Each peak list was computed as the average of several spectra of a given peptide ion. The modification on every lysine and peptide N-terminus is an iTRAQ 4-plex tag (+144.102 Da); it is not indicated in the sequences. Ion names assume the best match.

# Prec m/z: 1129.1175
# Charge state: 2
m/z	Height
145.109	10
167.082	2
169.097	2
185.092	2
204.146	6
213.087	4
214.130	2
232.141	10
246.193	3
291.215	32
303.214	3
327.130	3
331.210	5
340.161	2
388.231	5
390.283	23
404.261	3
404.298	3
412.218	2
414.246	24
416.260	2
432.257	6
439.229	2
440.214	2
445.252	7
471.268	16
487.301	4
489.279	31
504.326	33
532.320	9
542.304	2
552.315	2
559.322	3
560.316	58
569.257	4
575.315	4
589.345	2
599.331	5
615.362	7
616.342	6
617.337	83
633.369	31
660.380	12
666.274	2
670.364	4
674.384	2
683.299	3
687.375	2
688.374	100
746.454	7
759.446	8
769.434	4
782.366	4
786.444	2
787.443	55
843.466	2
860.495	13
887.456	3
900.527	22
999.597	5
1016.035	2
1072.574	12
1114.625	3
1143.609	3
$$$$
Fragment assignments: [(291.215, "y1 +K"), (390.283, "y2 +V"), (504.326, "y3 +N"), (633.369, "y4 +E"), (746.454, "y5 +I"), (860.495, "y6 +N"), (1072.574, "y8 +PD"), (1143.609, "y9 +A"), (232.141, "b1 +S"), (331.210, "b2 +V"), (432.257, "b3 +T"), (489.279, "b4 +G"), (560.316, "b5 +A"), (617.337, "b6 +G"), (688.374, "b7 +A"), (787.443, "b8 +V"), (900.527, "b9 +I"), (999.597, "b10 +V"), (1114.625, "b11 +D"), (487.301, "y3-NH3"), (615.362, "y4-H2O"), (616.342, "y4-NH3"), (843.466, "y6-NH3"), (414.246, "b3-H2O"), (471.268, "b4-H2O"), (542.304, "b5-H2O"), (599.331, "b6-H2O"), (670.364, "b7-H2O"), (769.434, "b8-H2O"), (204.146, "a1"), (303.214, "a2"), (404.261, "a3"), (532.320, "a5"), (589.345, "a6"), (660.380, "a7"), (759.446, "a8"), (169.097, "AP internal"), (185.092, "PD-CO internal"), (213.087, "PD internal"), (327.130, "PDN internal"), (440.214, "PDNI internal"), (569.257, "PDNIE internal"), (683.299, "PDNIEN internal"), (145.109, "cleaved tag")]
Likeliest peptide: SVTGAGAVIVDAPDNIENVK - 99%
Mods: only the fixed ones; Molecular formula: C92[13C]6H165N25[15N]2O33; Explained intensity: 92%

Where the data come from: The sample under study is from Plasmodium falciparum. Fragmentation: HCD.